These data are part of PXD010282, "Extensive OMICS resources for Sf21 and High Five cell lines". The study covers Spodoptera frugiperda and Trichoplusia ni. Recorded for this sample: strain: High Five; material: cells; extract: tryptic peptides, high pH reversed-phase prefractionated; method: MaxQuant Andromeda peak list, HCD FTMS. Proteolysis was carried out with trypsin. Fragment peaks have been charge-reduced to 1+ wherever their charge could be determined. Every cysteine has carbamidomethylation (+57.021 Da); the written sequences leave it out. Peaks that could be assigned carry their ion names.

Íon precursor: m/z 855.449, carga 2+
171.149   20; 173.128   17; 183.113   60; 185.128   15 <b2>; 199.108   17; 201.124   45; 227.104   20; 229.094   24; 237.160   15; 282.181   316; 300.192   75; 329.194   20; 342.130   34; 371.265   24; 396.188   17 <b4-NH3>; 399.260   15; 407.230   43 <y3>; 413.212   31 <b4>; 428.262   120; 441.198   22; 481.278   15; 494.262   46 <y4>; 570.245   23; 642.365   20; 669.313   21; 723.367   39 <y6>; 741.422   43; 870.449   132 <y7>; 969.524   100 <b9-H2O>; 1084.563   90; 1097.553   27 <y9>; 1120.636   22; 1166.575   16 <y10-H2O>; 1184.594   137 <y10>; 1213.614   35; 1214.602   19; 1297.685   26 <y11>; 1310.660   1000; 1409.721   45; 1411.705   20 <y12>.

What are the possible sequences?
IANNLSQVFTQSPYK (confident)

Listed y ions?
y3, y4, y6, y7, y9, y10, y11 and y12.